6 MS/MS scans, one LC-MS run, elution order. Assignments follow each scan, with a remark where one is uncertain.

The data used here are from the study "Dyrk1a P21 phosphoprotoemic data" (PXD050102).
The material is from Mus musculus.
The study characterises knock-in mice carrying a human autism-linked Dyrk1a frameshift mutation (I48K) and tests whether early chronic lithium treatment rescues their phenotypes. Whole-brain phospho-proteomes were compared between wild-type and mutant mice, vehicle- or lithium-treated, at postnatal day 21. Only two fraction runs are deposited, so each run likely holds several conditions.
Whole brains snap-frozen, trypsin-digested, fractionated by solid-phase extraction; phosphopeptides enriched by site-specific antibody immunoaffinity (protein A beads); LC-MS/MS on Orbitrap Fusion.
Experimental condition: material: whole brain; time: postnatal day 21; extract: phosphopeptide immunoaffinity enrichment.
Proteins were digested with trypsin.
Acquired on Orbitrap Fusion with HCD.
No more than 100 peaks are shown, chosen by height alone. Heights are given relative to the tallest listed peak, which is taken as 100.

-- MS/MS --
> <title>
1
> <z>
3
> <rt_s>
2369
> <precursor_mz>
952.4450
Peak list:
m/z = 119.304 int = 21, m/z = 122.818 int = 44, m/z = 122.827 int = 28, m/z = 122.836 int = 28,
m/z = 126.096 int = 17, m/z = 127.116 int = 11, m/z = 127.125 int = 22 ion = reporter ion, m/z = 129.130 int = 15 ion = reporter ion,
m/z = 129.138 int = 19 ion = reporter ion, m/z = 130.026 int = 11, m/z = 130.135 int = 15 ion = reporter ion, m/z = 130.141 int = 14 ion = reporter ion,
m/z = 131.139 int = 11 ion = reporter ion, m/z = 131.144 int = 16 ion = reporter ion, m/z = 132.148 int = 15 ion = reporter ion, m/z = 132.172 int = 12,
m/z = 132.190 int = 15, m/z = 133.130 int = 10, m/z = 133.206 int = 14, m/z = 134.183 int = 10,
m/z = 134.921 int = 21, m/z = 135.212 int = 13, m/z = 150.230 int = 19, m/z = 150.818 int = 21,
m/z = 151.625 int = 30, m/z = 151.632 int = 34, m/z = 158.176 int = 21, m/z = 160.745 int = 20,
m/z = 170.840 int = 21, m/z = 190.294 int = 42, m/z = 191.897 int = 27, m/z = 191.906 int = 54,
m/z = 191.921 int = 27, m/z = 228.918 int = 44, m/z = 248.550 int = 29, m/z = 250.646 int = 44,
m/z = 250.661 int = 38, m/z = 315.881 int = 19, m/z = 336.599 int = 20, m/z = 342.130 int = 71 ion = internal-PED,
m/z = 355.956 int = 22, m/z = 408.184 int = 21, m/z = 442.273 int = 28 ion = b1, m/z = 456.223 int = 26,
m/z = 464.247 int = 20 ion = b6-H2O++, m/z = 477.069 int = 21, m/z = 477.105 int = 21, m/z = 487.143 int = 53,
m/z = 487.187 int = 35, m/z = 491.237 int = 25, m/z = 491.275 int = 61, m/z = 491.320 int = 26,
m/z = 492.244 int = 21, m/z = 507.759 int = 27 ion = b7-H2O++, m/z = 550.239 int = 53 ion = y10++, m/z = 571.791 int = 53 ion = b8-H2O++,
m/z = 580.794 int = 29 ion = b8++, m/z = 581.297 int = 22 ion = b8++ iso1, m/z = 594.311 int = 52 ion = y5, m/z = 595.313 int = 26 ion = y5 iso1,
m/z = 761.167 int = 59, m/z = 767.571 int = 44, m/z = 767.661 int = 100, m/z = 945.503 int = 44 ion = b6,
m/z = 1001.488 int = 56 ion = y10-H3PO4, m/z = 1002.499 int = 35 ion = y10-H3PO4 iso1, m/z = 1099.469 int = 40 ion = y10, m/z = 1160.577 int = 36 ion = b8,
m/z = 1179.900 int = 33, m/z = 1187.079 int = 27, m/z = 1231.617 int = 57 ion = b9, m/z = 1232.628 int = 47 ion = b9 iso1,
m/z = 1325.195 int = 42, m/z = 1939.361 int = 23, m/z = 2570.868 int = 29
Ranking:
* [TMTpro]-HSLSSESQAPEDIAPPGSS[Phospho]PHANR | 75%
* [TMTpro]-HSLSSESQAPEDIAPPGS[Phospho]SPHANR | 15%
The peaks do not settle the modification site.

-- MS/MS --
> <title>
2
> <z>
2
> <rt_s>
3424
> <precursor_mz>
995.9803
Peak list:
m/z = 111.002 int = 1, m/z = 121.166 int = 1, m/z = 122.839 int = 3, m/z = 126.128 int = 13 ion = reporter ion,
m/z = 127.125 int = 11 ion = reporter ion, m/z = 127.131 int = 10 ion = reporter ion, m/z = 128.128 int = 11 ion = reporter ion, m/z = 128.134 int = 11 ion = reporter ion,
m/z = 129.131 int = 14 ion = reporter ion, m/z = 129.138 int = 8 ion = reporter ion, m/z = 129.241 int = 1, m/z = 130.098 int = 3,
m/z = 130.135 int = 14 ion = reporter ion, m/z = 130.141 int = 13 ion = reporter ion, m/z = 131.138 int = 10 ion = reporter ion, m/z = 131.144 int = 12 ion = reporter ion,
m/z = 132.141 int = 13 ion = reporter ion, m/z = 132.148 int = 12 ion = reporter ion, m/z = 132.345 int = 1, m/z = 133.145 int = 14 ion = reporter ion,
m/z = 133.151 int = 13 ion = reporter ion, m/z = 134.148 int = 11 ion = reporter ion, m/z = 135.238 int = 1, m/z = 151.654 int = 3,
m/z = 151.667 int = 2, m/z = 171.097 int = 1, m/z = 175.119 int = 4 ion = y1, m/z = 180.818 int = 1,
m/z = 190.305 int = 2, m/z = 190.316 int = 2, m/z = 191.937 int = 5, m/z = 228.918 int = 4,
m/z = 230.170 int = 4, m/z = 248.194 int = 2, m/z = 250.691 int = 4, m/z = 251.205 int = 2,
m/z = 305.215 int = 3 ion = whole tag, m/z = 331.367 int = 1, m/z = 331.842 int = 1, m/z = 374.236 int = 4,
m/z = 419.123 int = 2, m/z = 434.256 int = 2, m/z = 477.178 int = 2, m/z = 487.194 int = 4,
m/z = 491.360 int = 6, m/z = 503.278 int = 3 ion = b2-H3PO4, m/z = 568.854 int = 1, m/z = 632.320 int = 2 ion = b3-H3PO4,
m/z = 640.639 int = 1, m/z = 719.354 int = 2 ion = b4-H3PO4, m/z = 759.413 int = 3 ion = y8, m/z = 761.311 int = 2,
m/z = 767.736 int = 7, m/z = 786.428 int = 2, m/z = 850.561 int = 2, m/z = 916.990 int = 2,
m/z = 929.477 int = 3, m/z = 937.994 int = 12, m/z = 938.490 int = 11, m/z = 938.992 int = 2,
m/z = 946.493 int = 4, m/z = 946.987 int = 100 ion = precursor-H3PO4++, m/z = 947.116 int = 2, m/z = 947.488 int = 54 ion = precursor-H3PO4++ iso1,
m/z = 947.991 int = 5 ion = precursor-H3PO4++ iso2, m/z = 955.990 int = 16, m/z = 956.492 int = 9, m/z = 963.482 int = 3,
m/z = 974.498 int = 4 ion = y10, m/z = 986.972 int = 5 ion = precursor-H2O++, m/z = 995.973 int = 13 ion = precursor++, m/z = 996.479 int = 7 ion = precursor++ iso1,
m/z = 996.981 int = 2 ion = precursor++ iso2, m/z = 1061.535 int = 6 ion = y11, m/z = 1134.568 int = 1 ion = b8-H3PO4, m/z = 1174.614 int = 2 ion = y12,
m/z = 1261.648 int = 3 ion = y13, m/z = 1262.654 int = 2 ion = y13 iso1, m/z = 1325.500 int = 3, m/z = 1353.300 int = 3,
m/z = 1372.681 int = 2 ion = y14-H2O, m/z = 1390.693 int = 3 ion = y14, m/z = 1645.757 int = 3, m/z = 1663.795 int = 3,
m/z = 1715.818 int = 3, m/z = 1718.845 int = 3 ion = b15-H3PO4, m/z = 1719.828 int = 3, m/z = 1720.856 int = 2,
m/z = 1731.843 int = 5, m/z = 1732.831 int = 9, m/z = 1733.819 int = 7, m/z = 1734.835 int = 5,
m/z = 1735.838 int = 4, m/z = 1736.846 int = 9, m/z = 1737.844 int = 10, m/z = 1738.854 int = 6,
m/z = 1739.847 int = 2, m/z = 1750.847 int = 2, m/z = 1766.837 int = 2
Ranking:
* [TMTpro]-S[Phospho]EESLSSQASGAGLQR | 90%
Mods: a TMTpro tag on the N-terminus and phosphorylation on S1; Error: +6.6 ppm; Bond coverage: 7 of 15; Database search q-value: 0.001

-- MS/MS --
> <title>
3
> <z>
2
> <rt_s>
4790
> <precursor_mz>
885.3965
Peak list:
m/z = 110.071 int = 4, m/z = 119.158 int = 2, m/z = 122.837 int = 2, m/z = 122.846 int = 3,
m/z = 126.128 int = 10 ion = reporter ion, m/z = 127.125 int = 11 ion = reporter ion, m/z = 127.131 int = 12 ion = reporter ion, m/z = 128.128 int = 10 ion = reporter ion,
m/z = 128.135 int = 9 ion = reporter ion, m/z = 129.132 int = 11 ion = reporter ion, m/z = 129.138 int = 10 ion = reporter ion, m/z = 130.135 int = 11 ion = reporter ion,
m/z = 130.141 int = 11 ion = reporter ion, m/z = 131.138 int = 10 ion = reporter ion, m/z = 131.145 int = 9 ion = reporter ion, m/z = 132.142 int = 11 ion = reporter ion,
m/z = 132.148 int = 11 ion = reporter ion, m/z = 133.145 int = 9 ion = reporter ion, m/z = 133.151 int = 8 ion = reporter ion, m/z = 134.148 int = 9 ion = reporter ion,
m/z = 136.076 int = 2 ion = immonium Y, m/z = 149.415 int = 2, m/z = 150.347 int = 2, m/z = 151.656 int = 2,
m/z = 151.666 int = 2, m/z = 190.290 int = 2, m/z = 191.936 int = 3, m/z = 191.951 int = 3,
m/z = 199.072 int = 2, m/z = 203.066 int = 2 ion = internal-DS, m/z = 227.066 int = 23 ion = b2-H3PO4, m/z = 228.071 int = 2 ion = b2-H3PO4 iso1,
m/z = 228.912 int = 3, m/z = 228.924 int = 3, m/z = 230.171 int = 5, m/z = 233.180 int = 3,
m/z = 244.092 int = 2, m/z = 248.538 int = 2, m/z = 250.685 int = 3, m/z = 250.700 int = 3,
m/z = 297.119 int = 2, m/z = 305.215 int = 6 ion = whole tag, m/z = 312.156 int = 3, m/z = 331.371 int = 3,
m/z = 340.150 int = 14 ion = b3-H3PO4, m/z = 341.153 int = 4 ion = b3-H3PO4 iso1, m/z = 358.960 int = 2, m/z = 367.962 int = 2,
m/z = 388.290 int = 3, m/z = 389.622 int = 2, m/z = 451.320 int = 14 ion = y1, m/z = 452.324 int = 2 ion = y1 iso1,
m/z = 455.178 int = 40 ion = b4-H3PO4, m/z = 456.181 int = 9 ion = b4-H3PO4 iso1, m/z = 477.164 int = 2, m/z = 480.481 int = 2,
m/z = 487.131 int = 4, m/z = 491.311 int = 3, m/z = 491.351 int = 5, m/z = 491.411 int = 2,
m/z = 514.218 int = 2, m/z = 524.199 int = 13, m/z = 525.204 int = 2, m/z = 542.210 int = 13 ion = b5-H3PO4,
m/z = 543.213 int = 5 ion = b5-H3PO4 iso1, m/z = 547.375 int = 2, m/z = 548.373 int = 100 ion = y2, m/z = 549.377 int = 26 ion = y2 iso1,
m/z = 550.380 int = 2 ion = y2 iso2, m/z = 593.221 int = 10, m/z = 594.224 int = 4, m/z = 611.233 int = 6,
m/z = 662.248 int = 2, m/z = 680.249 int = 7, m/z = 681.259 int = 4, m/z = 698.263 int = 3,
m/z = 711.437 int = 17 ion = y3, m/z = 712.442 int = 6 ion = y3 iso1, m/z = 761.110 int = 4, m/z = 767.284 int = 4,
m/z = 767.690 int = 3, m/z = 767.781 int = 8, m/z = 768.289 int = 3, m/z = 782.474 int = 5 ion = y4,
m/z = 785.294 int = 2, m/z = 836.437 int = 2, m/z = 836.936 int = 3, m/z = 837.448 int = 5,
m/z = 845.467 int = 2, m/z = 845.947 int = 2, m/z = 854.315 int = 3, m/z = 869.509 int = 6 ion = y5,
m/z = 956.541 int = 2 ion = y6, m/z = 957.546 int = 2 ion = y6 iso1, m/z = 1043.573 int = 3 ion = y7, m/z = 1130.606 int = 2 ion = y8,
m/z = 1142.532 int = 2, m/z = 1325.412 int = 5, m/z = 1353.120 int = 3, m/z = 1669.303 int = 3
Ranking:
* [Acetyl]-S[Phospho]DLDSSSSSAYPK[TMTpro] | 99%
Mods: acetylation on the N-terminus, phosphorylation on S1 and a TMTpro tag on K13; Error: +3.1 ppm; Bond coverage: 8 of 12; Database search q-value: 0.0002

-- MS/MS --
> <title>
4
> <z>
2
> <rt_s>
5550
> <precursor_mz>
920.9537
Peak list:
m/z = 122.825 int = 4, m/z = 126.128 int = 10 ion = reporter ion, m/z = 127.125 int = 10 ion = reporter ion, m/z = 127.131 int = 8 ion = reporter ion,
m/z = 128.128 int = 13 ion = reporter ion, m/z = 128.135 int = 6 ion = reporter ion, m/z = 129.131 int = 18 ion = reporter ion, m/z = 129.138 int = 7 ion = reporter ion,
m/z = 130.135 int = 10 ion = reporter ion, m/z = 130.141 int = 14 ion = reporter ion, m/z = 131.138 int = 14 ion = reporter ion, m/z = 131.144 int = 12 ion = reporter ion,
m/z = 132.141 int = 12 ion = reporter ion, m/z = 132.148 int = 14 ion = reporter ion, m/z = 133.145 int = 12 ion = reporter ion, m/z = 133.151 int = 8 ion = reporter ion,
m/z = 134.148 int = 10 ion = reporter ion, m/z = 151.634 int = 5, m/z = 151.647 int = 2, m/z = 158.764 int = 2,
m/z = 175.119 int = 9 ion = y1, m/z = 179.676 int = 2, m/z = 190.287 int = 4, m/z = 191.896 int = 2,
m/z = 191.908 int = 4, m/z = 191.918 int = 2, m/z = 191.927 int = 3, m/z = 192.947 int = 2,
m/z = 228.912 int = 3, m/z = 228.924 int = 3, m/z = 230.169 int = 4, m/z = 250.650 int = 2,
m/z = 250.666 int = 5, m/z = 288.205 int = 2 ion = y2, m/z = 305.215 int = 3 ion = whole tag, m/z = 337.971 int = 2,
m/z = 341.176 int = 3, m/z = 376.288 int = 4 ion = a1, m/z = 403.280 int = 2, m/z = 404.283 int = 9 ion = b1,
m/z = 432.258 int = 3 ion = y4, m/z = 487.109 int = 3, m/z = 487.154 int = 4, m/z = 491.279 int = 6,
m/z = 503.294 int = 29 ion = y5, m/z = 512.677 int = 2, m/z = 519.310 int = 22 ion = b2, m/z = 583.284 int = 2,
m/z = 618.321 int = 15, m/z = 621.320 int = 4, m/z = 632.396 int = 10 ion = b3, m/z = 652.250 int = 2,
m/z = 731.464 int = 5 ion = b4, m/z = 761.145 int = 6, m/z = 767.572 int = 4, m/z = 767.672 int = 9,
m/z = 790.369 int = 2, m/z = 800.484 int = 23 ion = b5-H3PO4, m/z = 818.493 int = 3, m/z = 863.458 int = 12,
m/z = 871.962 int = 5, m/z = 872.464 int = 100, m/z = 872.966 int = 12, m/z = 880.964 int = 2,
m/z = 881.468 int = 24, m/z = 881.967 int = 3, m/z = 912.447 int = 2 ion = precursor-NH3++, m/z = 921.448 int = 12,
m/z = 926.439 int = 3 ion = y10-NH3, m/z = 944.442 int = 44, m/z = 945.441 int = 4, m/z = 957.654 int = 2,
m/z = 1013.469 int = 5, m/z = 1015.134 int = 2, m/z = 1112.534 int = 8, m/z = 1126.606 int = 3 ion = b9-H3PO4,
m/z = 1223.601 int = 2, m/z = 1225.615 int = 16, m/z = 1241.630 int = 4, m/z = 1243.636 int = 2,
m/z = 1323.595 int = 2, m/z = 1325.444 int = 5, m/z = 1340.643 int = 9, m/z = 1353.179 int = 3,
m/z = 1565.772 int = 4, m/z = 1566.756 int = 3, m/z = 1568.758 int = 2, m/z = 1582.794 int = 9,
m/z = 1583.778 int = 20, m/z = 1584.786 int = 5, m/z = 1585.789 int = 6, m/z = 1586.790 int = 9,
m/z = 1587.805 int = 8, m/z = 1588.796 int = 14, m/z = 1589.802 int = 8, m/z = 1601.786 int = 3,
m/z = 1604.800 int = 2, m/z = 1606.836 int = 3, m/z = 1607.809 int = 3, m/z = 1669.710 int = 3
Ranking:
* [TMTpro]-VDIVS[Phospho]PGGDNAGSLR | 90%
Mods: a TMTpro tag on the N-terminus and phosphorylation on S5; Error: -6.7 ppm; Bond coverage: 8 of 14; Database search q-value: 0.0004

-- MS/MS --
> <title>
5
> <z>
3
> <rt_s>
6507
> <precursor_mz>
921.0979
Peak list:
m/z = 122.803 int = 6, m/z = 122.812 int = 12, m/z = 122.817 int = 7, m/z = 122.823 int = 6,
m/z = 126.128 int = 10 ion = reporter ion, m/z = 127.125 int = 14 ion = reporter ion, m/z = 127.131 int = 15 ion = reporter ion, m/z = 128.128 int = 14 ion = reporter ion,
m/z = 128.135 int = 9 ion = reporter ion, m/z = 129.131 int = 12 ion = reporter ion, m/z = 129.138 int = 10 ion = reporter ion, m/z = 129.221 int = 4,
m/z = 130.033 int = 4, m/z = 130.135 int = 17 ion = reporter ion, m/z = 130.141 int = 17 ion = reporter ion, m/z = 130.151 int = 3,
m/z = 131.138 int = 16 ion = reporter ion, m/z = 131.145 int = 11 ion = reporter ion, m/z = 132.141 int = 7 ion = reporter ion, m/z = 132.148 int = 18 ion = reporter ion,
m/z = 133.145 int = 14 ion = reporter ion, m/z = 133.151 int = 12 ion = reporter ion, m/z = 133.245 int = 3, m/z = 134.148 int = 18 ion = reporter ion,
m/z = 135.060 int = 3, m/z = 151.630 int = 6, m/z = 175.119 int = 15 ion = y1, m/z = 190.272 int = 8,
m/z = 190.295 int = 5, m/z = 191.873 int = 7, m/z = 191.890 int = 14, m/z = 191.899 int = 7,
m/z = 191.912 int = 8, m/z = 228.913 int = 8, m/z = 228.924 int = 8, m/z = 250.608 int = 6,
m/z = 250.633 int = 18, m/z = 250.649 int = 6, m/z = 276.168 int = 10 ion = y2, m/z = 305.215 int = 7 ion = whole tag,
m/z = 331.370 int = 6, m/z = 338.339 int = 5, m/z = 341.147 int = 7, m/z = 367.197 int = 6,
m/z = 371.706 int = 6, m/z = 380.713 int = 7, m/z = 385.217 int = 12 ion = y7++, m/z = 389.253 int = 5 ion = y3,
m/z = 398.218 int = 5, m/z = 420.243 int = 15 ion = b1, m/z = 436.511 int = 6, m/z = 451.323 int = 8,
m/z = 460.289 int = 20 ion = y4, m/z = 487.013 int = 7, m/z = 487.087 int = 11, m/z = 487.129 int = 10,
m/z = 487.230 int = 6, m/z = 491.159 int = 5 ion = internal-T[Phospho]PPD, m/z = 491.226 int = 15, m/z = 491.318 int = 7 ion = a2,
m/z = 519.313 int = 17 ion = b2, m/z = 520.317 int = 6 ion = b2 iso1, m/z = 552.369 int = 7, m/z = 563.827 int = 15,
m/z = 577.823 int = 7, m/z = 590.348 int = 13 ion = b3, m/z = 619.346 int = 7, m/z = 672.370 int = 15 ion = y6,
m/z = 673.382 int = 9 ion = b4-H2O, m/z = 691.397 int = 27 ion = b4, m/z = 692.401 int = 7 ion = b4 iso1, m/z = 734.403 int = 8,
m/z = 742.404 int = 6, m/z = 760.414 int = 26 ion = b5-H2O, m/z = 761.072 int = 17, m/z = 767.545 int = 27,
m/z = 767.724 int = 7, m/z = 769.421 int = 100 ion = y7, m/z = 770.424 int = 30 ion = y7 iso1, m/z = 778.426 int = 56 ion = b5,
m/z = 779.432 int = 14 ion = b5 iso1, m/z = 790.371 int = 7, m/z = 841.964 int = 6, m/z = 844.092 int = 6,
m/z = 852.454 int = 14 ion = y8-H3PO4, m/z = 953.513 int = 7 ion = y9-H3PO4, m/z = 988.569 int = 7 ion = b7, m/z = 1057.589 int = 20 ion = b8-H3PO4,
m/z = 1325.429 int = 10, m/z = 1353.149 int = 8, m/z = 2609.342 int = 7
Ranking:
* [TMTpro]-DVATSPIS[Phospho]PTENNTT[Phospho]PPDALTR | 95%
Mods: a TMTpro tag on the N-terminus, phosphorylation on S8 and phosphorylation on T15; Error: +5.0 ppm; Bond coverage: 12 of 21

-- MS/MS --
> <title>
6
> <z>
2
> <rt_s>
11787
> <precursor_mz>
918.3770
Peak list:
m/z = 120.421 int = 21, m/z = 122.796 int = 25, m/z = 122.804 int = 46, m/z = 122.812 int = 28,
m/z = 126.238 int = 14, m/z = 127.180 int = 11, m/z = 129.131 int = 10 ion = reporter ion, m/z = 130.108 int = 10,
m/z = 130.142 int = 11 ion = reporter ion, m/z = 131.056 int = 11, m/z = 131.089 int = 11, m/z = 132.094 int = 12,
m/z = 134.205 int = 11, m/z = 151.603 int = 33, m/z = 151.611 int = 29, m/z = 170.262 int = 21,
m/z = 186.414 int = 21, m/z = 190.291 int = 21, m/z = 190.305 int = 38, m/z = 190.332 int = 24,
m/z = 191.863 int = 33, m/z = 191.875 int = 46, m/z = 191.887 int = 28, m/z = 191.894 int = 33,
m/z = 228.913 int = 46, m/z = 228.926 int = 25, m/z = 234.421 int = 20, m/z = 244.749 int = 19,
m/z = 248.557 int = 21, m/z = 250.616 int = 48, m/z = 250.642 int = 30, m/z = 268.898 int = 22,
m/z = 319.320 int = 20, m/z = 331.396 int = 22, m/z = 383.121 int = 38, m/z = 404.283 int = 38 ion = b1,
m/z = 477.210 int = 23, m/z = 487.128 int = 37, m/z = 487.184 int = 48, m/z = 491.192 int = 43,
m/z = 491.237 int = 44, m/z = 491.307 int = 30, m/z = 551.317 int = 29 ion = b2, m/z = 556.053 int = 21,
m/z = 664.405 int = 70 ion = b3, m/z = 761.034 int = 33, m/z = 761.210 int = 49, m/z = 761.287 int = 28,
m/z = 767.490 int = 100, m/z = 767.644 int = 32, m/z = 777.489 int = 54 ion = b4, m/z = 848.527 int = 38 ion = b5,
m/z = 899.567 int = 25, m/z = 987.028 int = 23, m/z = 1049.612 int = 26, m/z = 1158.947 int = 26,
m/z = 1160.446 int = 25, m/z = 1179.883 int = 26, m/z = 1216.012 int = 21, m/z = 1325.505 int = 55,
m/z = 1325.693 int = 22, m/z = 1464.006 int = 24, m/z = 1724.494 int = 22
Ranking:
* [TMTpro]-VM[Oxidation]LLADS[Phospho]S[Phospho]EDEF | 90%
Mods: a TMTpro tag on the N-terminus, oxidation on M2, phosphorylation on S7 and phosphorylation on S8; Error: +4.6 ppm; Bond coverage: 5 of 11; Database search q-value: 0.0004